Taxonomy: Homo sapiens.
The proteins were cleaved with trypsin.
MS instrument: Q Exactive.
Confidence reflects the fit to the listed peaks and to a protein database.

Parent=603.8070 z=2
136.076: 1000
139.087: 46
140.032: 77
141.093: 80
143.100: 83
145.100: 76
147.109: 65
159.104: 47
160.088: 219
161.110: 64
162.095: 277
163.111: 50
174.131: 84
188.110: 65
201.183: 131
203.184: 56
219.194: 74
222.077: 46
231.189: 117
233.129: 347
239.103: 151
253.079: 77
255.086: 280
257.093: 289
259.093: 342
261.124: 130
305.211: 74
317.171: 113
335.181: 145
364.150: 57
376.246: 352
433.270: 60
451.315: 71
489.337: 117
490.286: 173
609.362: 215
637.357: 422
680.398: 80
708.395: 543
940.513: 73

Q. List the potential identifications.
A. [+304.2054]-AGGFAPYYG
Chance of being right: 99%

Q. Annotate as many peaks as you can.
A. imm Y = 136.076 | y_2 = 239.103 | cleaved tag = 305.211 | b_1 = 376.246 | b_2 = 433.270 | b_3 = 490.286 | a_4 = 609.362 | b_4 = 637.357 | a_5 = 680.398 | b_5 = 708.395